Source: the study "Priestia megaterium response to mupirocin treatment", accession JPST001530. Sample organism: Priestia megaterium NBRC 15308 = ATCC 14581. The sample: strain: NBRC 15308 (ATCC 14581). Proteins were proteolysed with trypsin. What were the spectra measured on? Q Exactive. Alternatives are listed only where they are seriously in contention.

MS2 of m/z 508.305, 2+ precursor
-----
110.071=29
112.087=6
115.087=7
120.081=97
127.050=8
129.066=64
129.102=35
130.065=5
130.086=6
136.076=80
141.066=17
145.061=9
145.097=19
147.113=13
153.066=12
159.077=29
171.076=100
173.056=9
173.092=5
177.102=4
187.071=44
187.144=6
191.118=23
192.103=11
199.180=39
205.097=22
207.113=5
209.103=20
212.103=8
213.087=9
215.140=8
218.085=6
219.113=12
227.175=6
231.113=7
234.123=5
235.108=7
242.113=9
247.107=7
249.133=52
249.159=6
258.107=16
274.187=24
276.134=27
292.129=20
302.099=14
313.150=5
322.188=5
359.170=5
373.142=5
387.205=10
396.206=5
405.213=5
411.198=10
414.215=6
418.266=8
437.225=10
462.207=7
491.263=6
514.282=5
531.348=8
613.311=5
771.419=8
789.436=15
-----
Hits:
  LLEEIGLTK | 0.90
Molecular formula: C46H82N10O15
Bond coverage: 4 of 8
From protein: 1-deoxy-D-xylulose-5-phosphate synthase (dxs, A0A0B6AK26)
Observed mass: 1014.595 Da
Fragment matches: 199.180 a2+, 129.102 y1-H2O+, 789.436 y7+, 147.113 y1+, 418.266 y4+, 771.419 y7-H2O+, 531.348 y5+, 130.086 y1-NH3+, 227.175 b2+, 322.188 y6-NH3++